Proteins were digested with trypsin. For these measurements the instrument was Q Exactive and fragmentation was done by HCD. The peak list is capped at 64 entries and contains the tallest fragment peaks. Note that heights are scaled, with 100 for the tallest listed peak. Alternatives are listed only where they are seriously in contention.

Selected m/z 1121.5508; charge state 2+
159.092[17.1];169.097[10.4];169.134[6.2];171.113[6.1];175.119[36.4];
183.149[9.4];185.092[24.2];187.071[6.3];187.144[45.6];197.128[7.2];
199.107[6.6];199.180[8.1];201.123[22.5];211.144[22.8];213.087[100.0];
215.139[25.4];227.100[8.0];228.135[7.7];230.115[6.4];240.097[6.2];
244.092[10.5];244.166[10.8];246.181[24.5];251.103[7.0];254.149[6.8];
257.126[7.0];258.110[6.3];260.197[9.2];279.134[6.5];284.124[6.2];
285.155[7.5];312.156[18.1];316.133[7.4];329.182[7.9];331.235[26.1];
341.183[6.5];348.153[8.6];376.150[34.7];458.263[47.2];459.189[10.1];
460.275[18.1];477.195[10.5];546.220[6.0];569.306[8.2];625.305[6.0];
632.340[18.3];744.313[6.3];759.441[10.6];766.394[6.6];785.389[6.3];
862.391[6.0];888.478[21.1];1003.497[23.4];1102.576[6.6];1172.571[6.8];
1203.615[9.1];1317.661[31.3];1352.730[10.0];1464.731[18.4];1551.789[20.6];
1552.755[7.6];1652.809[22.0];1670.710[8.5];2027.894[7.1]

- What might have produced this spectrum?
  TIPDYTSFNTVDEWLEAIK (very strong, 99%)

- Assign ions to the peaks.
  m/z 187.144: a2
m/z 376.150: internal-PDY
m/z 1317.661: y11
m/z 331.235: y3
m/z 215.139: b2
m/z 1003.497: y8
m/z 1652.809: y14
m/z 888.478: y7
m/z 1551.789: y13
m/z 1464.731: y12
m/z 460.275: y4
m/z 159.092: immonium W
m/z 759.441: y6
m/z 477.195: internal-PDYT
m/z 260.197: y2
m/z 1203.615: y10
m/z 197.128: b2-H2O
m/z 1102.576: y9